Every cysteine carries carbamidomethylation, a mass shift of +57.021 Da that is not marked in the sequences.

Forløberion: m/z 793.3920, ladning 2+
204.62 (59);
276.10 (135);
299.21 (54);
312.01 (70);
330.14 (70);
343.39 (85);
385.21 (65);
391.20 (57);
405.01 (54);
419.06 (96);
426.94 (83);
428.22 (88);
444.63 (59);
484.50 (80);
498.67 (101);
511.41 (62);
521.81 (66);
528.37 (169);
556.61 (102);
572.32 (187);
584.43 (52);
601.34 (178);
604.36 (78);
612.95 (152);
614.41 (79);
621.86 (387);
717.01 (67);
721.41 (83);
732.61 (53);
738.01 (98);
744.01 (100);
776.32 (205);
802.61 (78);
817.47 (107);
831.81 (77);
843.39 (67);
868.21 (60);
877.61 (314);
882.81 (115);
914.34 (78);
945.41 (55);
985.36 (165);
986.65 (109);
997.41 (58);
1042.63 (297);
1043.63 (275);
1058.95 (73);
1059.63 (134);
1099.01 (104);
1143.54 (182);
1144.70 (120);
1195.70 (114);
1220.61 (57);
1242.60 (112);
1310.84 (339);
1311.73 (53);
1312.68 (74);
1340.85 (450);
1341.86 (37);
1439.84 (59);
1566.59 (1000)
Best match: LMVVTGPCSIHDEK
ID confidence: 99%
Other possibilities: n/a
Modifications: only the fixed ones
Chemical formula: C67H112N18O22S2
Calculated monoisotopic mass: 1584.7640 Da
Error: +3.4 ppm
Intensity explained: 38%
Bond coverage: 10 of 13
Peak assignments:
y2: 276.10
y3: 391.20
y7 2+: 444.63
y8-H2O 2+: 484.50
y4-NH3: 511.41
y9 2+: 521.81
y4: 528.37
y10 2+: 572.32
b6-NH3: 584.43
b6: 601.34
y11-H2O 2+: 612.95
y11 2+: 621.86
b9: 945.41
y8: 985.36
y9: 1042.63
y10: 1143.54
y10 isotope: 1144.70
b11: 1195.70
y11: 1242.60
b12: 1310.84
b12 isotope: 1311.73
b13: 1439.84

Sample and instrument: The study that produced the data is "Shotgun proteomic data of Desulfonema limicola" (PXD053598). The biological source of the sample is Desulfonema limicola str. Jadebusen. Cell pellets lysed in urea/thiourea buffer, reduced, alkylated, trypsin in-solution digest; 1 µg peptides on nanoRSLC trap plus 25 cm C18 column, 240-min gradient, captive spray ESI positive, amaZon speed ETD ion trap, top-20 MS/MS. Recorded for this sample: strain: Jadebusen; material: cells; extract: whole-cell urea/thiourea lysate, tryptic in-solution digest (shotgun). The digestion used trypsin. Data acquired on Bruker Daltonics amaZon series. MS2 resolution: low (0.5 m/z tolerance).